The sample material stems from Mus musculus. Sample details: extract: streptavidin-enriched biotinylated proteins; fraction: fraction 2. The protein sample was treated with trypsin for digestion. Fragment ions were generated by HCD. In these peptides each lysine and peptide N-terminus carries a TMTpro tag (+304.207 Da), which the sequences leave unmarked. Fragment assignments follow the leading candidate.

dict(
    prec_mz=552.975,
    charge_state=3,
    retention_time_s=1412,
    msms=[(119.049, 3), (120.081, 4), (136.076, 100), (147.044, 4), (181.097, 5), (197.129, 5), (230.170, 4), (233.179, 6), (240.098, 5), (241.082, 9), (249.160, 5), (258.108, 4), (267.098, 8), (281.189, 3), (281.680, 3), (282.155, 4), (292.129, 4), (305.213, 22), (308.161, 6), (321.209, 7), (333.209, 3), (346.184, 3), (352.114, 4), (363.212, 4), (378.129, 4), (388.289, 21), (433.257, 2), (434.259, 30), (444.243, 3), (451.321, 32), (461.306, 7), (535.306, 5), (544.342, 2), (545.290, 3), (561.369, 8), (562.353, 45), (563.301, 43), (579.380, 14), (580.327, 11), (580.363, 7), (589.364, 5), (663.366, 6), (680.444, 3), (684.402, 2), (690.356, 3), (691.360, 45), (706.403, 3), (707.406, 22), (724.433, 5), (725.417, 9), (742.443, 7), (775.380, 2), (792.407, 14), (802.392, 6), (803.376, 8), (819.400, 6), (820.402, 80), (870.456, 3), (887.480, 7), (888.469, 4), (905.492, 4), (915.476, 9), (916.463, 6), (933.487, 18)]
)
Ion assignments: no assignments
Matches: no peptide assigned